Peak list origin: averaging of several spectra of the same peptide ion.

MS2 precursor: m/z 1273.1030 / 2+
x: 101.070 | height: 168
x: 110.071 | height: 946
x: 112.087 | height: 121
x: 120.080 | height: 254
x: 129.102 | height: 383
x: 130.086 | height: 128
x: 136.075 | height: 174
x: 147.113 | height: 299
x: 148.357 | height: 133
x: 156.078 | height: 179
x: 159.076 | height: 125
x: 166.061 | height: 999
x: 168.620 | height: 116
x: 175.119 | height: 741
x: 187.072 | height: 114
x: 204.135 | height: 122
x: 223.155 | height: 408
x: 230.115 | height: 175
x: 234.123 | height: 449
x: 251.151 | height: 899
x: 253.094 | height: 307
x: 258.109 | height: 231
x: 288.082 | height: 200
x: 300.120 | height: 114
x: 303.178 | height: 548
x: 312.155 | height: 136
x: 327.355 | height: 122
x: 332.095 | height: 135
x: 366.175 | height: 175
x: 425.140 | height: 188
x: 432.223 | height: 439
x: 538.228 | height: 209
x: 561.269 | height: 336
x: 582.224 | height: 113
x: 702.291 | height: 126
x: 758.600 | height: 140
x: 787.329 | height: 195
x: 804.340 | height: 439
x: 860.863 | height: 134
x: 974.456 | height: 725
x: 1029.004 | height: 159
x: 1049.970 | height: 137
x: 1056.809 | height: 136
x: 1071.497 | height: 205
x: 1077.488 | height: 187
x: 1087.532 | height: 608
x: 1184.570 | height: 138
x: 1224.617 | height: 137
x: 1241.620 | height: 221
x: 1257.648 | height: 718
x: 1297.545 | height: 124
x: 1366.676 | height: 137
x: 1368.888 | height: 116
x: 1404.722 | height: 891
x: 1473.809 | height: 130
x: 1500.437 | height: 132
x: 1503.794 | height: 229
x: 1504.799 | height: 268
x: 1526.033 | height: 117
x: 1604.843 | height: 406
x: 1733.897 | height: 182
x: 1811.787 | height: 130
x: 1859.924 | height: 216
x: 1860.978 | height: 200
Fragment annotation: 110.071 [imm. H] | 251.151 [b2] | 1404.722 [y12] | 175.119 [y1] | 974.456 [y8] | 1257.648 [y11] | 1087.532 [y9] | 303.178 [y2] | 432.223 [y3] | 804.340 [y6] | 223.155 [a2] | 1604.843 [y14] | 561.269 [y4] | 253.094 [HN(+0.98) internal] | 1504.799 [y13 iso1] | 120.080 [imm. F] | 258.109 [EQ internal] | 1503.794 [y13] | 538.228 [b5] | 1860.978 [y16] | 288.082 [N(+0.98)GD internal] | 787.329 [y6-17] | 425.140 [HN(+0.98)GD internal] | 1077.488 [b10-64] | 366.175 [b3] | 230.115 [QT internal] | 101.070 [imm. Q] | 112.087 [imm. R-17]
Candidate: IHN(+0.98)GDM(+15.99)QQTVFGILGINEEEQR (almost certain)
Chemical formula: C107H169N31O39S
Calculated mass: 2544.1915 Da
Bonds covered: 15 of 21
Species: Escherichia coli
Stretches of unproven order: I1-H2, G4-D5, G12-I13, G15-I16, N17-E18

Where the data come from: The material is from Escherichia coli. Precursors were fragmented using HCD.